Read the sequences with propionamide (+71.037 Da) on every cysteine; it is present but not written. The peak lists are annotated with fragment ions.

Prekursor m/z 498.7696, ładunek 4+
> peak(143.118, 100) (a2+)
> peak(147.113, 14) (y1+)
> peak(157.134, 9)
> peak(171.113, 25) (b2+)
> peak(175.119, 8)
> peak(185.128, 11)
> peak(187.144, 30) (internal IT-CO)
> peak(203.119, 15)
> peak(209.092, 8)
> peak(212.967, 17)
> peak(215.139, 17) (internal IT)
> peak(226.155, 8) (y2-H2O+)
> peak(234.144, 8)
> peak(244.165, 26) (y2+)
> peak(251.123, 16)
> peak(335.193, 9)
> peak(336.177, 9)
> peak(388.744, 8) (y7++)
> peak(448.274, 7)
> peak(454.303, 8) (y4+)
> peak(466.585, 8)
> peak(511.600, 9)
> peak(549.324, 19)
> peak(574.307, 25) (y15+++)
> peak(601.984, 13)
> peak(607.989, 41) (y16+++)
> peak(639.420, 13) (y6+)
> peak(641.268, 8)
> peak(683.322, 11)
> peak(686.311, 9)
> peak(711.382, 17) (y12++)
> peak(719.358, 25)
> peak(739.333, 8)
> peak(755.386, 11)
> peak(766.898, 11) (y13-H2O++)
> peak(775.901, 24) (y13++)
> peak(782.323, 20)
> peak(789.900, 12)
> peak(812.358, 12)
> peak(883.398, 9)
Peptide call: GITGIEDKESWHGKPLPK (confidence 99%)
Modified residues: none
Chemical formula: C90H142N24O27
Error: +0.8 ppm
Intensity explained: 56%
Backbone bonds with an ion: 9 of 17

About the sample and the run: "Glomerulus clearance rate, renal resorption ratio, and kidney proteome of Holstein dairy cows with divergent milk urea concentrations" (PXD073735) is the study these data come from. The sample was sourced from Bos taurus. Conditions of this sample: strain: German Holstein; material: kidney cortex and medulla; medium: total mixed ration, 15% crude protein. The peptides result from digestion with trypsin. The instrument in this experiment was Q Exactive HF.